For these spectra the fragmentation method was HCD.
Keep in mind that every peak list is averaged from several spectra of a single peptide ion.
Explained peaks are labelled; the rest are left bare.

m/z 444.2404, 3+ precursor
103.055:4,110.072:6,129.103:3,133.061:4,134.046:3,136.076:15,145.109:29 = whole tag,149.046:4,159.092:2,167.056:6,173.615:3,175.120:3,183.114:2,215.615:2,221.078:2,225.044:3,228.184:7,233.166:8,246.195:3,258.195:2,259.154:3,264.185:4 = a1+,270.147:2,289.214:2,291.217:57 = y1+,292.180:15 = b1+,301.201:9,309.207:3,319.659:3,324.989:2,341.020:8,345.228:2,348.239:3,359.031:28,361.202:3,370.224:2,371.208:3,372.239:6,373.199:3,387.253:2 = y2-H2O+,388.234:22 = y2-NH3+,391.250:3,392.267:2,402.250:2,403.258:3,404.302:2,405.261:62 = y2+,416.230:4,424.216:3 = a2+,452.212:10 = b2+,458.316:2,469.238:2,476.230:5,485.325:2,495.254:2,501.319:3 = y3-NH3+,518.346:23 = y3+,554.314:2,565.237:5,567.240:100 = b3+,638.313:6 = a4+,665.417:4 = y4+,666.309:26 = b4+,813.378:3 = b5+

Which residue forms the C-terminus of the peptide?
K, that is, lysine.

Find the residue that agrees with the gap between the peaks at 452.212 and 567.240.
The spacing of 115.028 matches aspartate (D), whose residue mass is 115.027.

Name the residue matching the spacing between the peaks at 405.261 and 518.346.
The match is leucine or isoleucine (L/I): gap 113.085, residue mass 113.084.

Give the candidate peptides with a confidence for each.
- [iTRAQ4plex]-FC[Carbamidomethyl]DVFLNK[iTRAQ4plex] [secure, 99%]

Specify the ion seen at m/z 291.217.
The m/z 291.217 peak is y1+, meaning the last residue (K), charge 1+.